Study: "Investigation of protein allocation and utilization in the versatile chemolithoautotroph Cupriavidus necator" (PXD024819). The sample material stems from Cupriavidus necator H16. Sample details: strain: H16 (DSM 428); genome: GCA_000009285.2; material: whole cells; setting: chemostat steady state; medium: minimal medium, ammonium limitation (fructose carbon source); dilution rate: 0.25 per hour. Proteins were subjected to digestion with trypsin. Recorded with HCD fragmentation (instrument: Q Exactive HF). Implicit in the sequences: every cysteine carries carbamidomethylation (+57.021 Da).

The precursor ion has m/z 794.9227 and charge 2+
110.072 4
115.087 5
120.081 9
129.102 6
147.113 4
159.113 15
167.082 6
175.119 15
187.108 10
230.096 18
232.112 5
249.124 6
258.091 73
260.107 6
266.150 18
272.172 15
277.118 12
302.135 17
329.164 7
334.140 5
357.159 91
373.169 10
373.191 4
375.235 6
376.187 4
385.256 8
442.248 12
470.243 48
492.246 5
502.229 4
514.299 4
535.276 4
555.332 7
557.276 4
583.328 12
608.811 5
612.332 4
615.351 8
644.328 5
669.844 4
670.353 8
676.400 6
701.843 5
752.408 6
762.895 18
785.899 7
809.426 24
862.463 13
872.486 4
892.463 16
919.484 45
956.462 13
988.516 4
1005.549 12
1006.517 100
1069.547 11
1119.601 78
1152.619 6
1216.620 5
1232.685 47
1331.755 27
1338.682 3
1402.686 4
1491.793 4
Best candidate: PCVILSGGETTVTVR, probability 90%; PCVLLSGGETTVTVR, probability 5%
Modified residues: only the fixed ones; Monoisotopic mass: 1587.8290 Da; Precursor mass error: +1.1 ppm; Bond coverage: 10 of 14; Residues whose order the peaks leave open: G8-E9, T10-V12, T13-V14
Ions assigned for the first candidate: 175.119 [y1], 230.096 [a2], 232.112 [int(CV-CO)], 258.091 [b2], 260.107 [int(CV)], 329.164 [a3], 357.159 [b3], 373.191 [int(CVI)], 375.235 [y3], 442.248 [a4], 470.243 [b4], 555.332 [a5], 583.328 [b5], 670.353 [b6], 676.400 [y6], 862.463 [y8], 919.484 [y9], 1006.517 [y10], 1119.601 [y11], 1232.685 [y12], 1331.755 [y13], 1491.793 [y14]